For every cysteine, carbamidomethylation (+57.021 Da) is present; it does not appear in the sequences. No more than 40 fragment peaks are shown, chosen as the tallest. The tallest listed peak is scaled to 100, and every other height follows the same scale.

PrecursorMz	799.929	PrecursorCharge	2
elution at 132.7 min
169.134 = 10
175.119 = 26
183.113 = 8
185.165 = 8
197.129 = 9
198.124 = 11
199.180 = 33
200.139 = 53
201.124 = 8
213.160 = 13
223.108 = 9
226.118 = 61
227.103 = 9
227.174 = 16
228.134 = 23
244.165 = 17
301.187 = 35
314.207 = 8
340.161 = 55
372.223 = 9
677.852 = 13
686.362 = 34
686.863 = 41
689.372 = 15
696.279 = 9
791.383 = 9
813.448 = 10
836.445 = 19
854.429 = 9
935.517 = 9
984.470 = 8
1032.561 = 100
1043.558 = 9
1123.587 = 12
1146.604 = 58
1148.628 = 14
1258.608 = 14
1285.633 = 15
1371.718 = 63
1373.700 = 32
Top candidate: NIPQNPVFSWIQR (confidence 99%)
Modifications: none
Share of listed intensity explained: 65%
From protein: Phosphoribosylformylglycinamidine cyclo-ligase (purM, O66968)
Residues: 265-277
Fragment annotation: 169.134 (int PV-CO) | 175.119 (y1) | 197.129 (int PV) | 198.124 (int PQ-CO) | 200.139 (a2) | 226.118 (int PQ) | 228.134 (b2) | 340.161 (int PQN) | 677.852 (y11-NH3++) | 686.362 (y11++) | 686.863 (y11++ isotope) | 689.372 (y5) | 836.445 (y6) | 935.517 (y7) | 1032.561 (y8) | 1146.604 (y9) | 1371.718 (y11)

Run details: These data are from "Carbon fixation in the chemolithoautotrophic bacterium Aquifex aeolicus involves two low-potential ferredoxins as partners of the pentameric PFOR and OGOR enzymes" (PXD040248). The sample analysed here came from Aquifex aeolicus. Experimental condition: strain: VF5; material: cells; medium: SME mineral medium with thiosulfate under H2/CO2; time: late exponential phase; extract: total protein extract (5% SDS), S-Trap digestion. Peptides were generated by digestion with trypsin. Mass spectrometer Q Exactive, fragmentation HCD.